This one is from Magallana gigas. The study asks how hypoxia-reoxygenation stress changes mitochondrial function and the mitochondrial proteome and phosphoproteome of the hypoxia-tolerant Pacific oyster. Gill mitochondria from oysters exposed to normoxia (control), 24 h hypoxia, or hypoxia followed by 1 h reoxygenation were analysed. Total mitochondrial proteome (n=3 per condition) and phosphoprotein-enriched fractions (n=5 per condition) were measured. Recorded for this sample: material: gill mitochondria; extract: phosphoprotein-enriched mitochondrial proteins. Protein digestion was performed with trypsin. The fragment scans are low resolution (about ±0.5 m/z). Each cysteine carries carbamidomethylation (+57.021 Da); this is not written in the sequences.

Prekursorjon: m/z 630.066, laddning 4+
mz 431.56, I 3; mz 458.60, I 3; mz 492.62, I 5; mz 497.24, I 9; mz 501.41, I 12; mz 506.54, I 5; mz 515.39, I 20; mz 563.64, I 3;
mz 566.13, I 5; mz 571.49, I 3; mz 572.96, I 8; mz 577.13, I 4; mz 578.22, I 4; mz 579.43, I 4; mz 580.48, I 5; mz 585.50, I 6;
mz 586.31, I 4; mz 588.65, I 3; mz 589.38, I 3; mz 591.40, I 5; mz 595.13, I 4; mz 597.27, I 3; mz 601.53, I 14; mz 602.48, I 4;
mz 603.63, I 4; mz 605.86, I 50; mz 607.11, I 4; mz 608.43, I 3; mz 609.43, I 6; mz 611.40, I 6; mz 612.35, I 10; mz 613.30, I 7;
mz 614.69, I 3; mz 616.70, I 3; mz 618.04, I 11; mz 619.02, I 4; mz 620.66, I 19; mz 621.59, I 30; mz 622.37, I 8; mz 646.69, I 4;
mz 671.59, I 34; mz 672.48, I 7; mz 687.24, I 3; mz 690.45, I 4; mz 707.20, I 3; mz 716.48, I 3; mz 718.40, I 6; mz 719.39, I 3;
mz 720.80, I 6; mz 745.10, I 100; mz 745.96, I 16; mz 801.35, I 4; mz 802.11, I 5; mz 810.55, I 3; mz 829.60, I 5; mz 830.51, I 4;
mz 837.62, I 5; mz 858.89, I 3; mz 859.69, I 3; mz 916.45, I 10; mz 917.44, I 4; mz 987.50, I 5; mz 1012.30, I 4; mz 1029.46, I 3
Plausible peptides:
  DNKVTEDNIFVSPDQNTVEKPK [90%]
Monoisotopic mass: 2516.2395 Da; Backbone bonds with an ion: 6 of 21; Observed mass: 2516.235 Da
Annotation: 497.24 -> y13^3+ | 501.41 -> y4 | 515.39 -> b9^2+ | 621.59 -> y11^2+ | 671.59 -> y12^2+ | 687.24 -> b6 | 745.10 -> y13^2+ | 916.45 -> b8 | 917.44 -> b8 isotope | 1029.46 -> b9